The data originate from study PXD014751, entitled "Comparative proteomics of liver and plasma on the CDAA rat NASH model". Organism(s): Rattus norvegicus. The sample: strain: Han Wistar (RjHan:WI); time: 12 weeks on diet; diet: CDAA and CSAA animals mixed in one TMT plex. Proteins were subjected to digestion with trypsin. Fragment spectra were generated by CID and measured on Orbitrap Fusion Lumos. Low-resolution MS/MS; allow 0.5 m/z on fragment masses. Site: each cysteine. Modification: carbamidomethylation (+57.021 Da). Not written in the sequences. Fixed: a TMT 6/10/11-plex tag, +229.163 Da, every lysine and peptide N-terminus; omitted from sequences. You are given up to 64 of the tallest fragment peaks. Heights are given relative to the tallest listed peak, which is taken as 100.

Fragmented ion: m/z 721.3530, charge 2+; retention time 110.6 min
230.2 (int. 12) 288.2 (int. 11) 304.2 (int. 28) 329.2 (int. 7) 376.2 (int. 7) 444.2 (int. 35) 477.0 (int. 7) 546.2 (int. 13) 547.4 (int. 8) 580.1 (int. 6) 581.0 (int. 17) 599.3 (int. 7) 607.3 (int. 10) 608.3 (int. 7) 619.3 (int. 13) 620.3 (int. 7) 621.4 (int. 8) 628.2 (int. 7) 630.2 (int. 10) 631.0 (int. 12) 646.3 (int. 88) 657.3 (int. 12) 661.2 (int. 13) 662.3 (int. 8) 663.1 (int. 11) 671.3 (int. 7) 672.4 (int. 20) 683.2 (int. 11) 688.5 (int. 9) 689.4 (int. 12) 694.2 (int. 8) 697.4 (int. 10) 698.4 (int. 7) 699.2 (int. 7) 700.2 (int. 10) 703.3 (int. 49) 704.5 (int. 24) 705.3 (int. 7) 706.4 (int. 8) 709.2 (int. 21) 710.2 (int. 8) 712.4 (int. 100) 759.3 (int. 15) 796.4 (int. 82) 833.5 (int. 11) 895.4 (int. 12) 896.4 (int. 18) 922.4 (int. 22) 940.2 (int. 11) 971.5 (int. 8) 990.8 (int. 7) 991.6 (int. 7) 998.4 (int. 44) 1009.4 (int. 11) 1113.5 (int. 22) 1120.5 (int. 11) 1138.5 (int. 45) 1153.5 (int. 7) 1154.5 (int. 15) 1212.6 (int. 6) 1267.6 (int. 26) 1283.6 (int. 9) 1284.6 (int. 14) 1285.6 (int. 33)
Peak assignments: 304.2 (y2); 683.2 (y5); 796.4 (y6); 998.4 (y8); 1113.5 (y9); 329.2 (b1); 444.2 (b2); 646.3 (b4); 759.3 (b5); 922.4 (b6); 1009.4 (b7); 1138.5 (b8); 1267.6 (b9); 628.2 (b4-H2O); 991.6 (b7-H2O); 1120.5 (b8-H2O); 712.4 (p-H2O(2+))
Candidate: VDSDLYSEER [0.99]
Modifications: only the fixed ones
Molecular formula: C58[13C]4H97N14[15N]O24
Monoisotopic mass: 1440.6935 Da
Error: -1.5 ppm
Intensity explained: 50%
Backbone bonds with an ion: 8 of 9
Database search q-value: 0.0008
Protein: Interferon gamma inducible protein, isoform CRA_a (Ifi47, A6HDU9)
Protein's organism: Rattus norvegicus